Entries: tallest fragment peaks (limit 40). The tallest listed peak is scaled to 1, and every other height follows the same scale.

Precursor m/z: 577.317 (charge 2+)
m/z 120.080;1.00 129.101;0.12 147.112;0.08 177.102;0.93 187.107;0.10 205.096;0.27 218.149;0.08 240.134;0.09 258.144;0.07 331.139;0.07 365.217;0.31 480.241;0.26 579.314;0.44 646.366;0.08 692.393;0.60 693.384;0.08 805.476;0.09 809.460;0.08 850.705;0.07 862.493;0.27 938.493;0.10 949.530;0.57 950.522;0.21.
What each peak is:
147.112  y1
218.149  y2
365.217  y3
480.241  y4
579.314  y5
692.393  y6
805.476  y7
862.493  y8
949.530  y9
205.096  b2
129.101  y1-H2O
331.139  b4-H2O
177.102  a2
240.134  int(SGL-H2O)
258.144  int(SGL)
120.080  immonium F
Top candidate: GFSGLLVDFAK (confidence 99%)
Modified residues: none
Calculated mass: 1152.6179 Da
Intensity explained: 88%
Protein: Phosphopantetheine adenylyltransferase (coaD, Q9KVC4)
Protein positions: 73-83
Protein's organism: Vibrio cholerae
Precursor neutral mass: 1152.619 Da

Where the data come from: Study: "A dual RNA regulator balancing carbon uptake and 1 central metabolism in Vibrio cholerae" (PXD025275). The sample comes from Vibrio cholerae O1 biovar El Tor str. N16961. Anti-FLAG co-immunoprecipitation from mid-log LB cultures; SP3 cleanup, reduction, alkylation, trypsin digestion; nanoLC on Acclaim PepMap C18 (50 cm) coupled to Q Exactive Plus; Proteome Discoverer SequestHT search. Sample conditions: material: cell lysate immunoprecipitate; genotype: wild type with SPA-tagged vcdP over-expression plasmid; treatment: anti-FLAG pull-down; medium: LB; time: mid-log phase. Proteins were cut into peptides with trypsin. The instrument was Q Exactive Plus, and the fragmentation method was HCD.